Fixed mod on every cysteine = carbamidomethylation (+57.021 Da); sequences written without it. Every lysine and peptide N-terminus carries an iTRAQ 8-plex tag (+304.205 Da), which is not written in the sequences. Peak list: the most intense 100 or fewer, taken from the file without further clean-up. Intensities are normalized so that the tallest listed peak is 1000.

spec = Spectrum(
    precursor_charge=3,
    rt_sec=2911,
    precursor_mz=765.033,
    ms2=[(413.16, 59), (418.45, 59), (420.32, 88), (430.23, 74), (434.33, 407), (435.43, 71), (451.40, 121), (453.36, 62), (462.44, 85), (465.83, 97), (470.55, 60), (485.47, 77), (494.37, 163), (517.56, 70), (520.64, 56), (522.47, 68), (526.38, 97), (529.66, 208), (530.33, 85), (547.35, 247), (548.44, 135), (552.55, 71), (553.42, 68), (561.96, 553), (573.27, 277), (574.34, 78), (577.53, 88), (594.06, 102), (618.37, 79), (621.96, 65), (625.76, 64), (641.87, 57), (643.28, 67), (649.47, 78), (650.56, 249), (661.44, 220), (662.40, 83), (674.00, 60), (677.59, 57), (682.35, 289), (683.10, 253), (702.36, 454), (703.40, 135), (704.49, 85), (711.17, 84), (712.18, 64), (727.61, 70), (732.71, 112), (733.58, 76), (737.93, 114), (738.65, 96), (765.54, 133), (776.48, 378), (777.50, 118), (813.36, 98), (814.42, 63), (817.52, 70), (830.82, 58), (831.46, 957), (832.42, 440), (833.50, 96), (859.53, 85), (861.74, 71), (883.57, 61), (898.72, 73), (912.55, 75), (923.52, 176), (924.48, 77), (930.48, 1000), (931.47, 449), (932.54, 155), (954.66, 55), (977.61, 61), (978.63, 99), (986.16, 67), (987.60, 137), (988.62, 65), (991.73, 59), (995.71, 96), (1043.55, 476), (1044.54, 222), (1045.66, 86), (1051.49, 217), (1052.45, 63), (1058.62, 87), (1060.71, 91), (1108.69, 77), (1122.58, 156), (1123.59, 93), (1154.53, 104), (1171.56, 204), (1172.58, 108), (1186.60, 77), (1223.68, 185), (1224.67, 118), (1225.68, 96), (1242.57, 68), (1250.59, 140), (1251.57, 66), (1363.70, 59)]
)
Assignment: ELNDM(ox)QAQLVEECTHR (confidence 0.99)
Formula: C86[13C]7H153N28[15N]O34S2; Intensity explained: 58%; From protein: Rho-associated protein kinase 1 (Rock1, Q63644); Neutral mass: 2292.077 Da; Stretches of unproven order: C13-R16
Annotated peaks: y4+ at 573.27 | y5+ at 702.36 | y6+ at 831.46 | y7+ at 930.48 | y7++ at 465.83 | y8+ at 1043.55 | y8++ at 522.47 | y9+ at 1171.56 | y10+ at 1242.57 | y10++ at 621.96 | b1+ at 434.33 | b2+ at 547.35 | b3+ at 661.44 | b4+ at 776.48 | b5+ at 923.52 | b7+ at 1122.58 | b7++ at 561.96 | b8+ at 1250.59 | b9+ at 1363.70 | b9++ at 682.35 | y6-H2O+ at 813.36 | y7-H2O+ at 912.55 | y9-NH3+ at 1154.53 | b1+ isotope at 435.43 | y4+ isotope at 574.34 | b3+ isotope at 662.40 | y5+ isotope at 703.40 | b4+ isotope at 777.50 | y6+ isotope at 832.42 | b5+ isotope at 924.48 | y7+ isotope at 931.47 | y8+ isotope at 1044.54 | b7+ isotope at 1123.59 | y9+ isotope at 1172.58 | b8+ isotope at 1251.57

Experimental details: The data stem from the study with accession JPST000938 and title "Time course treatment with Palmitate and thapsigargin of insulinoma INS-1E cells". The sample was obtained from Rattus rattus. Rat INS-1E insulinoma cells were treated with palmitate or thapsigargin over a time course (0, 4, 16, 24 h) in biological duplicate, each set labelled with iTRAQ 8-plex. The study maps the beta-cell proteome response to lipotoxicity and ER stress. Conditions of this sample: material: INS-1E insulinoma cells; strain: INS-1E. Protein digestion was performed with trypsin. Tandem mass spectra were obtained on LTQ Orbitrap Velos by means of CID fragmentation. Expect fragment mass errors of up to 0.5 m/z.